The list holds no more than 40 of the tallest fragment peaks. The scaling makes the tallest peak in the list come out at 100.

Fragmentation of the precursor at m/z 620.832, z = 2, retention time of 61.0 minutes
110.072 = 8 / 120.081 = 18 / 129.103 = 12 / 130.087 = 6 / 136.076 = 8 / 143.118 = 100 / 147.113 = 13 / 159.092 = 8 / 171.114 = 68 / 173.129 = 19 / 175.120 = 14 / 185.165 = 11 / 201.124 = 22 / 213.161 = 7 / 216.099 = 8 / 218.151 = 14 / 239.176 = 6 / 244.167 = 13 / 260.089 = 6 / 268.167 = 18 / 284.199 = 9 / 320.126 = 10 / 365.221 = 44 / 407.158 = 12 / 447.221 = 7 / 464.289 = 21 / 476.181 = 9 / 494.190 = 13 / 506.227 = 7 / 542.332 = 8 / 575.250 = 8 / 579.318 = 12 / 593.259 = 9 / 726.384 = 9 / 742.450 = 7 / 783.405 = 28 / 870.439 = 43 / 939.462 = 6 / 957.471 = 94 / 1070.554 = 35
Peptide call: AVISSGFDVFAK [99%]
Calculated mass: 1239.6499 Da
Intensity explained: 77%
Backbone bonds with an ion: 10 of 11
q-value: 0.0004
From protein: Complement C2 (C2, A0A6J2E094)
Order not shown by the fragments: A1-V2
Annotation:
120.081 imm(F)
129.103 y1-H2O
130.087 y1-NH3
143.118 a2
147.113 y1
171.114 b2
185.165 int VI-CO
201.124 y2-NH3
213.161 int VI
218.151 y2
284.199 b3
320.126 int GFD
365.221 y3
407.158 int SGFD
464.289 y4
579.318 y5
726.384 y6
783.405 y7
870.439 y8
939.462 y9-H2O
957.471 y9
1070.554 y10

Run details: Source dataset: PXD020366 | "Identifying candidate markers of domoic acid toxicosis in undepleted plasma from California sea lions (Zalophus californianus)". The sample under study is from Zalophus californianus. Re-analysis of undepleted plasma from California sea lions with or without chronic domoic acid toxicosis, to find candidate protein markers of the disease. 31 plasma samples (14 with toxicosis, 17 without) were analysed in randomized order by label-free shotgun proteomics, with a pooled sample as technical replicate. Experimental condition: material: plasma, undepleted. The proteins had been digested by trypsin. Instrument used: Orbitrap Fusion Lumos.